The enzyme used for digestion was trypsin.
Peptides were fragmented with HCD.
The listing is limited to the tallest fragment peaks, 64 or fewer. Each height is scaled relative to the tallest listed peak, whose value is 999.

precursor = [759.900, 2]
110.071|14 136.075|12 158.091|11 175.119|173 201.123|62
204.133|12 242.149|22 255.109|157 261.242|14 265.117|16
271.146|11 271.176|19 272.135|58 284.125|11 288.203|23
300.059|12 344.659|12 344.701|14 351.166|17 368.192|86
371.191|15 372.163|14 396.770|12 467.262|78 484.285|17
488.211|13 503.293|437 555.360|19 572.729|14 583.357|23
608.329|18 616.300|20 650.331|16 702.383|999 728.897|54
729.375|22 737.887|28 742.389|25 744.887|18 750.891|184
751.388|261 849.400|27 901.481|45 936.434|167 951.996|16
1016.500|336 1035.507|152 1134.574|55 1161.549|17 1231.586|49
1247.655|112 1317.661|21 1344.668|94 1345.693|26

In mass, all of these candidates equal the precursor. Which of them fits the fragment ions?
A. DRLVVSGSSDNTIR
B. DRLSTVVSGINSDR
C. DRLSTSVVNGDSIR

Answer: A

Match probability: 99%
Interpreted peaks:
175.119 → y1
288.203 → y2
503.293 → y4
849.400 → y8
936.434 → y9
1035.507 → y10
1134.574 → y11
1247.655 → y12
702.383 → y13^2
272.135 → b2
484.285 → b4
583.357 → b5
901.481 → b9
1016.500 → b10
1231.586 → b12
616.300 → b12^2
1344.668 → b13
158.091 → y1-17
271.176 → y2-17
255.109 → b2-17
368.192 → b3-17
467.262 → b4-17
555.360 → a5
750.891 → precursor-18^2
751.388 → precursor-17^2